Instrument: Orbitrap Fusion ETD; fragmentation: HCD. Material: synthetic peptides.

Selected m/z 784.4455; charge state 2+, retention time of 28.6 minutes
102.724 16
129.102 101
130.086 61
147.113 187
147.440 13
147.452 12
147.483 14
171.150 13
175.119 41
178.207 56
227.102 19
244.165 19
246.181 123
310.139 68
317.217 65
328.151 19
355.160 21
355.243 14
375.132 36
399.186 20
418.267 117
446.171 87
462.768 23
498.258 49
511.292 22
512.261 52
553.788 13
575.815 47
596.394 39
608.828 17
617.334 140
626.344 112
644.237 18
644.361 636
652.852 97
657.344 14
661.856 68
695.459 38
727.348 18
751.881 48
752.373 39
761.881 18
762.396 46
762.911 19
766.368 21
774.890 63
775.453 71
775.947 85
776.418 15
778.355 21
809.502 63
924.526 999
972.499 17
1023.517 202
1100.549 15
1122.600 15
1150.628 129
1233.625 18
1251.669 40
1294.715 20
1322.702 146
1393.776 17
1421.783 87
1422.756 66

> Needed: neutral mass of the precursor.
Subtract 1.00728 from the m/z and multiply the result by 2: 1566.876 Da.

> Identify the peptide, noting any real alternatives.
VVRLQVNDPETAVK
How sure: 0.99

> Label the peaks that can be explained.
129.102 = y1-H2O | 130.086 = y1-NH3 | 147.113 = y1 | 171.150 = a2 | 227.102 = PE internal | 246.181 = y2 | 310.139 = PET-H2O internal | 317.217 = y3 | 328.151 = PET internal | 355.243 = b3 | 399.186 = PETA internal | 418.267 = y4 | 462.768 = b8 2+ | 498.258 = PETAV internal | 511.292 = b9 2+ | 575.815 = b10 2+ | 596.394 = b5 | 617.334 = b11-H2O 2+ | 626.344 = b11 2+ | 644.361 = y6 | 652.852 = b12-H2O 2+ | 661.856 = b12 2+ | 695.459 = b6 | 775.453 = parent-H2O 2+ | 775.947 = parent-NH3 2+ | 809.502 = b7 | 924.526 = b8 | 972.499 = y9 | 1100.549 = y10 | 1150.628 = b10 | 1251.669 = b11 | 1294.715 = a12 | 1322.702 = b12 | 1393.776 = a13 | 1421.783 = b13

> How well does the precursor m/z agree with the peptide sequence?
A theoretical m/z of 784.4438 puts the error at +2.2 ppm.

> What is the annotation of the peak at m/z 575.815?
m/z 575.815 is due to b10 2+, that is, the first 10 residues (VVRLQVNDPE), charge 2+.